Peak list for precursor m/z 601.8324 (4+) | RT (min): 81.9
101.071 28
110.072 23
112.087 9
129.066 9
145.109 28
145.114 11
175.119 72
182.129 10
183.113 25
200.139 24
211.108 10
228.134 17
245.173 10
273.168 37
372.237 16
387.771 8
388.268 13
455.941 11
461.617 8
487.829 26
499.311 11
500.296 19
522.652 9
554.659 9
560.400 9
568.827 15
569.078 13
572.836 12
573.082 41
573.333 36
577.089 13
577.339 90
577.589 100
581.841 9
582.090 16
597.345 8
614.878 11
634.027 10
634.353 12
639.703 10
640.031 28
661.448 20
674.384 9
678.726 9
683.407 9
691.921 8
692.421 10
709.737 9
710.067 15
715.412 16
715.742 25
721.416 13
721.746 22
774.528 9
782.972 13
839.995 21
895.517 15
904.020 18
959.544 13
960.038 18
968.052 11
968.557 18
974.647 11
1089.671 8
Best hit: [iTRAQ4plex]-QVQQNS[Phospho]LHRDSLLTLK[iTRAQ4plex]R, secure
PTMs: an iTRAQ 4-plex tag on the N-terminus, phosphorylation on S6 and an iTRAQ 4-plex tag on K16; Elemental formula: C94[13C]6H175N32[15N]2O32P; Monoisotopic mass: 2403.2991 Da; Backbone bonds with an ion: 11 of 16; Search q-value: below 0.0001; From protein: Intersectin-1 (Itsn1, Q9Z0R4); Location: 553-569; Order taken from the database: Q4-S6, H8-R9, S11-L12, L15-K16
Fragment ions:
ion	m/z
imm(Q)	101.071
imm(H)	110.072
imm(R-17)	112.087
tag ion	145.109
y1	175.119
a1	245.173
b1	273.168
b2	372.237
y5(2+)	387.771
y10(3+)	461.617
y7(2+)	487.829
y11(3+)	499.311
b3	500.296
y3	560.400
prec-98(4+)	577.339
prec-98(4+)+i	577.589
y9-17(2+)	614.878
y4	661.448
y10-17(2+)	683.407
y10(2+)	691.921
y10(2+)+i	692.421
y5	774.528
y12-98(2+)	782.972
y13-98(2+)	839.995
y14-98(2+)	904.020
y15-98(2+)	968.052
y15-98(2+)+i	968.557
y7	974.647
y8	1089.671

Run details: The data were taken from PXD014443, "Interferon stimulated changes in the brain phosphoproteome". Species sampled: Mus musculus. The sample: material: primary astrocytes; extract: singly phosphorylated peptides; fraction: 2. Digestion enzyme: trypsin. The peptides were measured on Q Exactive.